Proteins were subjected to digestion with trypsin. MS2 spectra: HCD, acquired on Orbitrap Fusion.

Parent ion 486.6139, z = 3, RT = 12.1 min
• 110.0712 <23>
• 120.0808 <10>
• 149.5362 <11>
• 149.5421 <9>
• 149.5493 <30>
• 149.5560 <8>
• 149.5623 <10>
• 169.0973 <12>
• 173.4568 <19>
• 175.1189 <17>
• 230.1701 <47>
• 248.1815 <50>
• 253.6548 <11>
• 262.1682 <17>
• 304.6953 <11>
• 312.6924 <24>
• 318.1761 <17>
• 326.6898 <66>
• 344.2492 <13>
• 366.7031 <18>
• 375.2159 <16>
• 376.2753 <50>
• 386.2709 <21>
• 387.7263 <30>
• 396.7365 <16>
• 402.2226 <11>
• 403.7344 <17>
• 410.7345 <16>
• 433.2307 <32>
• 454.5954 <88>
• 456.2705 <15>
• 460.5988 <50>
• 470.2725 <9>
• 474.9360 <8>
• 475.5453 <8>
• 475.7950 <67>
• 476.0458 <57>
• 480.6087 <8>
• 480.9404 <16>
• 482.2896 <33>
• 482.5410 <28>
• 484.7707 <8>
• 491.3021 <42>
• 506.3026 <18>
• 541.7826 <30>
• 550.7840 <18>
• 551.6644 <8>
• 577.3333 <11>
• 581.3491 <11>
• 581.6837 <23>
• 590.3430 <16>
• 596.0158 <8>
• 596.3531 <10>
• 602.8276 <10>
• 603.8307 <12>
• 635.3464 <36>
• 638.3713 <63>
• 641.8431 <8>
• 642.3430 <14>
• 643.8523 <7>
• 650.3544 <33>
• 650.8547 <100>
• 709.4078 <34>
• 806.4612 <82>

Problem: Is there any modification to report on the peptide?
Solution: Yes. Modification entry: a TMT 6/10/11-plex tag on the N-terminus and a TMT 6/10/11-plex tag on K8.

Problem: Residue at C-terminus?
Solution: K, lysine.

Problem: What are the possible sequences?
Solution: [TMT6plex]-RHEPAFDK[TMT6plex]
Confidence: almost certain, 99%

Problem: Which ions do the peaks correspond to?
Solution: [(110.0712, "imm(H)"), (120.0808, "imm(F)"), (230.1701, "tag ion"), (253.6548, "b2-17^2+"), (262.1682, "b2^2+"), (318.1761, "b3-17^2+"), (326.6898, "b3^2+"), (366.7031, "b4-17^2+"), (375.2159, "b4^2+"), (376.2753, "y1"), (386.2709, "b1"), (402.2226, "b5-17^2+"), (403.7344, "y5^2+"), (410.7345, "b5^2+"), (480.6087, "precursor-18^3+"), (480.9404, "precursor-17^3+"), (491.3021, "y2"), (506.3026, "b2-17"), (541.7826, "b7^2+"), (635.3464, "b3-17"), (638.3713, "y3"), (709.4078, "y4"), (806.4612, "y5")]

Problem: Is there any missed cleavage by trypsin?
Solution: Yes, 1; the enzyme did not cut after R1.